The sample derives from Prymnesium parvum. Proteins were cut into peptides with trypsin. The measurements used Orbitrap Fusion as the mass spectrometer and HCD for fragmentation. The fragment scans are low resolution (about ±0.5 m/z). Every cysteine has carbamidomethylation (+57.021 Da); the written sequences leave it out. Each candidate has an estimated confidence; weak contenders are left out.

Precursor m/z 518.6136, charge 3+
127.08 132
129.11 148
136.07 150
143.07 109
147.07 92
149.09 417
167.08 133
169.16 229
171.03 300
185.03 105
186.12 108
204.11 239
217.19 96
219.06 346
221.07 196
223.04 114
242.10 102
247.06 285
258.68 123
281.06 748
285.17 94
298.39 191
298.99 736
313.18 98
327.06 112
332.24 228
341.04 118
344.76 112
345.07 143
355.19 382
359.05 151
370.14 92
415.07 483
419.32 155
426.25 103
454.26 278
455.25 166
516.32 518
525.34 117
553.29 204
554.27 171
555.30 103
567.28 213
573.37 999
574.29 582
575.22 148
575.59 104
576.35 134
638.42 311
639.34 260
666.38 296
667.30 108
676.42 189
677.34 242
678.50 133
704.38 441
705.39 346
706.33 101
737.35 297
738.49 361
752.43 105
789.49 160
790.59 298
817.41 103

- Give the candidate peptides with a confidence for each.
  VPAGEVLALMGPSGAGK, confident, 99%

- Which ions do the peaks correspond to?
  - y7+, 573.37
- y6+, 516.32
- y8+ or b16++, 704.38
- b8+, 737.35
- b7+, 666.38
- b5+, 454.26
- y2+, 204.11
- a2+, 169.16
- y4+, 332.24
- b6+, 553.29
- y5+, 419.32
- y1-H2O+, 129.11
- y6++, 258.68
- a6+, 525.34
- b7+ iso1, 667.30
- y2-H2O+, 186.12
- y9+, 817.41
- a5+ or b9++, 426.25
- y1+, 147.07

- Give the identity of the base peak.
  The ion observed at m/z 573.37 is y7+. It represents the last 7 residues (GPSGAGK), charge 1+.